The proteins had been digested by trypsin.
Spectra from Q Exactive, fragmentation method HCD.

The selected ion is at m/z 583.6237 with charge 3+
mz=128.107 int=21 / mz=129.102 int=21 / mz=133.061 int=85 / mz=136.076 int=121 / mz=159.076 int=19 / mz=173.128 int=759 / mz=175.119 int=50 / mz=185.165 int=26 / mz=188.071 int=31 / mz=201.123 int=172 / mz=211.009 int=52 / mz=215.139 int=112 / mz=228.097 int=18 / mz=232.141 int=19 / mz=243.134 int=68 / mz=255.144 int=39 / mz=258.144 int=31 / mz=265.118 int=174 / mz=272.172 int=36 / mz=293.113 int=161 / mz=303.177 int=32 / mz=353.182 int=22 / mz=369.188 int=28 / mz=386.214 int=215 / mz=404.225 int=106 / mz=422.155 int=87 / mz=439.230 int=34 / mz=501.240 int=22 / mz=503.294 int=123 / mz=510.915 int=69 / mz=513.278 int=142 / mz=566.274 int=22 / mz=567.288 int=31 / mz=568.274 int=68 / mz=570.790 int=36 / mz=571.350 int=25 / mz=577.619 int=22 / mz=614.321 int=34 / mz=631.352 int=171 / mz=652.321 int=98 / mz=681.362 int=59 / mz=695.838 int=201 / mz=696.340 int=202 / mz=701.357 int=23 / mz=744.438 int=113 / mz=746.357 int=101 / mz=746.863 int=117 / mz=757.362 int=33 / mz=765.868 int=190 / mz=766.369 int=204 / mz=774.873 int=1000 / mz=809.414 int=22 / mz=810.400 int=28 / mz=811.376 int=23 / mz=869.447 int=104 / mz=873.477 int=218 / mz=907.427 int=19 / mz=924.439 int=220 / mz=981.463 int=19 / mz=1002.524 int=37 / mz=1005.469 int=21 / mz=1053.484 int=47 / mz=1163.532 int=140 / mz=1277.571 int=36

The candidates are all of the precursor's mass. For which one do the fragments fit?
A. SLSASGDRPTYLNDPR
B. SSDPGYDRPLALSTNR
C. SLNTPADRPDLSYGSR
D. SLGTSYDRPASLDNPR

Final answer: D, SLGTSYDRPASLDNPR.

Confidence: very strong
Peak annotations: immonium Y at 136.076, internal-GT at 159.076, a_2 at 173.128, y_1 at 175.119, b_2 at 201.123, y_2-NH3 at 255.144, b_3 at 258.144, y_2 at 272.172, y_3-NH3 at 369.188, y_3 at 386.214, y_4 at 501.240, y_9^2 at 513.278, b_11^2 at 568.274, y_10^2 at 570.790, prec-H2O^3 at 577.619, y_5 at 614.321, y_11^2 at 652.321, y_12^2 at 695.838, y_12^2 M+1 at 696.340, y_6 at 701.357, y_13^2 at 746.357, y_13^2 M+1 at 746.863, y_14-H2O^2 at 765.868, y_14-H2O^2 M+1 at 766.369, y_14^2 at 774.873, y_8 at 869.447